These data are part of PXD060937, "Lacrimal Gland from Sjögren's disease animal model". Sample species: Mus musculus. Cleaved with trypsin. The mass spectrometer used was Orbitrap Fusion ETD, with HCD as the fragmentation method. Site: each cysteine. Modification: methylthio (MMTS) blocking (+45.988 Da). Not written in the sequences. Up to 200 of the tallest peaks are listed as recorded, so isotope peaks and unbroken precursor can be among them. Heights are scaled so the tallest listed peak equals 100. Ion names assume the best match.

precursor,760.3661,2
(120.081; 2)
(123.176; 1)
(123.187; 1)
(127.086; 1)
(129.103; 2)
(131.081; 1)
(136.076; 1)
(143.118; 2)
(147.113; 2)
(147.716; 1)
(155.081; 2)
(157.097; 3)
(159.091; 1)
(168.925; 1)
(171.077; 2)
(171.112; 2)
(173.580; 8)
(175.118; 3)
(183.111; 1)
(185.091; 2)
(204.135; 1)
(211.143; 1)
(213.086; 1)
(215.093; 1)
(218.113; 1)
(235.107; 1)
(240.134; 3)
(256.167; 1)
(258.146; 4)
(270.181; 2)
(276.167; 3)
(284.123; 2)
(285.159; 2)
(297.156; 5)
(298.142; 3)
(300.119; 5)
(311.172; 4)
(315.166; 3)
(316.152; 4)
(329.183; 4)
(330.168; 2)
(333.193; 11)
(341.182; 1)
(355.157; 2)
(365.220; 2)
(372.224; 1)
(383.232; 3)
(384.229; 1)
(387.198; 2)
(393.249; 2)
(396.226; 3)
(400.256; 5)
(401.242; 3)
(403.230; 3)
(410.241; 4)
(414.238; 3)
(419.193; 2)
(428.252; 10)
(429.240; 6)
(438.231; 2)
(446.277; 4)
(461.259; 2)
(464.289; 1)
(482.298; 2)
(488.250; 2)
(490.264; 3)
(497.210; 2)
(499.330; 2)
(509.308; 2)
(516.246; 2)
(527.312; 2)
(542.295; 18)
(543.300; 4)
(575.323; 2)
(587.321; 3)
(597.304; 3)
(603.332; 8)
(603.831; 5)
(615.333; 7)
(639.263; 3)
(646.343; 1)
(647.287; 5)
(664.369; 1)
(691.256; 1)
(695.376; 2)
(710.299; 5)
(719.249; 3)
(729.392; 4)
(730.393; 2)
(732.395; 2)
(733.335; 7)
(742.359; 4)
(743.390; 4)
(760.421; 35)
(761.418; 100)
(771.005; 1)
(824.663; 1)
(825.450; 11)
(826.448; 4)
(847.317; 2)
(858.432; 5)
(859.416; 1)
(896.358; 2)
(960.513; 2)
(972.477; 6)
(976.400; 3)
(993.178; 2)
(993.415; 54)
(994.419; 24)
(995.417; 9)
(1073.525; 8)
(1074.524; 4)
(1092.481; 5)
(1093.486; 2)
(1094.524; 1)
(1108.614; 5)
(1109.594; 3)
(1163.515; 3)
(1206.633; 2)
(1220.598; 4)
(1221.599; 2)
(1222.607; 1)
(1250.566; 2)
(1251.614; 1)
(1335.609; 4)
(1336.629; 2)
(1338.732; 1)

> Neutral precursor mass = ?
Multiplying (m/z − 1.00728) by 2 gives a neutral mass of 1518.718 Da.

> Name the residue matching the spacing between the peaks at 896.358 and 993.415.
A residue mass of 97.053, that of proline (P), matches the observed gap of 97.057.

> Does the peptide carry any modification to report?
Negative.

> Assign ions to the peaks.
y(1) at 147.113, y(4) at 403.230, y(5) at 490.264, y(6) at 639.263, y(7) at 710.299, y(9) at 896.358, y(10) at 993.415, y(10)++ at 497.210, y(11) at 1092.481, y(12) at 1163.515, y(13) at 1250.566, b(2) at 157.097, b(3) at 270.181, b(5) at 428.252, b(6) at 527.312, y(2)-NH3 at 258.146, y(3)-NH3 at 329.183, y(10)-NH3 at 976.400, b(5)-H2O at 410.241, b(6)-H2O at 509.308, a(2) at 129.103, a(5) at 400.256, internal PAD at 284.123, y(10) isotope at 994.419, y(10) 2nd isotope at 995.417, y(11) isotope at 1093.486

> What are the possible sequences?
VGLSAVPADACSGAQK (prob. 99%)
Likely interfering peptide: SPDFTNENPLETR, charge 2, m/z 760.35; its peaks: y(1) at 175.118, b(2) at 185.091, y(2) at 276.167, b(3) at 300.119, y(6) at 729.392, y(7) at 858.432, y(8) at 972.477, y(9) at 1073.525, y(10) at 1220.598, y(11) at 1335.609